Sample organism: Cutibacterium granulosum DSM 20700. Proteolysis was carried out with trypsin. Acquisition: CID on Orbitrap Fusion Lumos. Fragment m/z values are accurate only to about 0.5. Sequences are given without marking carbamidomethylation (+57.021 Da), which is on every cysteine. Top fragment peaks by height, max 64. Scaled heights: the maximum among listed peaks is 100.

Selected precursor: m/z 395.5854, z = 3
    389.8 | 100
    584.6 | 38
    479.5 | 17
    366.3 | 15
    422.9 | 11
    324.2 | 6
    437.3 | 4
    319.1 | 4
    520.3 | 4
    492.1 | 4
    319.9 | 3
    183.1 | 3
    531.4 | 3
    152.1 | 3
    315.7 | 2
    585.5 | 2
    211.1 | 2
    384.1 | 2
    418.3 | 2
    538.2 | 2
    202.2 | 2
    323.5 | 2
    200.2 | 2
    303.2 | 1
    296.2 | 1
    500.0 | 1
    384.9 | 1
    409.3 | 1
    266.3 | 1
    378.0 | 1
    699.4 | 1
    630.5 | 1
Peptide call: QVLLTVLDRK, 0.99
Chemical formula: C53H97N15O15; Share of listed intensity explained: 66%; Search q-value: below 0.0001; Order taken from the database: Q1-V2, L7-D8, R9-K10
Identified fragments: y2^2 at 152.1, y4 at 531.4, y5^2 at 315.7, y6^2 at 366.3, y7^2 at 422.9, y8^2 at 479.5, b3-NH3 at 324.2, b4-NH3 at 437.3, prec-H2O^3 at 389.8